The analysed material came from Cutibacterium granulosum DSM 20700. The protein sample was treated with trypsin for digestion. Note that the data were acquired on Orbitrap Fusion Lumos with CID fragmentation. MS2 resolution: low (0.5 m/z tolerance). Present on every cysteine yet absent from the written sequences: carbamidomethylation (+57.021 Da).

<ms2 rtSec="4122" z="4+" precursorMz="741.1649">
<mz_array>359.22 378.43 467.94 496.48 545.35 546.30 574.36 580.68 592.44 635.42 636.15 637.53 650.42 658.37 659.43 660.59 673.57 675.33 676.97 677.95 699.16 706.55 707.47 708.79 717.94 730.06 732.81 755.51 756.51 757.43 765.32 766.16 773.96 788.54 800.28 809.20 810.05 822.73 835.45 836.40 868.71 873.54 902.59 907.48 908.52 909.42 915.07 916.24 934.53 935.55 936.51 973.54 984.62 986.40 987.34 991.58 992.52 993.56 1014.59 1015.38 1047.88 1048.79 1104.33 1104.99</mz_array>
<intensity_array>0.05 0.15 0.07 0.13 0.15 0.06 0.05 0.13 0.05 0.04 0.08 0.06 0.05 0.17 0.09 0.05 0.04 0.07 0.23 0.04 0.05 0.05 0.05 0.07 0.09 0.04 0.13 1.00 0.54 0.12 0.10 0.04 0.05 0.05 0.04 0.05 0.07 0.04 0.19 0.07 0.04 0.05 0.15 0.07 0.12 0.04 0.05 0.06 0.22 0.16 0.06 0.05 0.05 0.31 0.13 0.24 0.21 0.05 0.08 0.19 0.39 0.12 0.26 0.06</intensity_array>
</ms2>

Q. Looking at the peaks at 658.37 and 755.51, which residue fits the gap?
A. Measured gap 97.14 versus residue mass 97.05: a match to proline (P).

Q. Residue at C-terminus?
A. Arginine, i.e. R.

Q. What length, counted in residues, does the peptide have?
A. A total of 28 residues.

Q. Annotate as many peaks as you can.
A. {"y3 +IAR": 359.22, "y4 +W": 545.35, "y5 +I": 658.37, "y6 +P": 755.51, "y6^2+": 378.43, "y14^2+": 809.20, "y15^2+ +E": 873.54, "y18^2+ +PAG": 986.40, "y19^2+ +G": 1014.59, "y19^3+": 676.97, "b7": 706.55, "b8 +E": 835.45, "b9 +V": 934.53, "b10 +G": 991.58, "b10^2+": 496.48, "b12^2+ +PA": 580.68, "b16^2+": 765.32, "b19^2+ +IVS": 915.07, "b21^2+ +HQ": 1047.88, "b22^2+ +L": 1104.33, "b10-H2O": 973.54, "y4 13C": 546.30, "y5 13C": 659.43, "y6 13C": 756.51, "b8 13C": 836.40, "b9 13C": 935.55}

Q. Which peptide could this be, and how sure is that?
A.
* AILHAAEEVGPAGEALIVSHQLPIWIAR 0.99

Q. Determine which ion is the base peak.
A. The ion y6 accounts for m/z 755.51: the last 6 residues (PIWIAR), charge 1+.

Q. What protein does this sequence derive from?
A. Fructose-2,6-bisphosphatase (L860_00505, A0A9X5R4I2), residues 148 to 175; the same sequence is also encoded elsewhere (other genes: 1).

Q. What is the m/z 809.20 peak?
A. The identity of the m/z 809.20 peak is y14^2+: the last 14 residues (ALIVSHQLPIWIAR), charge 2+.

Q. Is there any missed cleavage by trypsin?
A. Zero missed sites.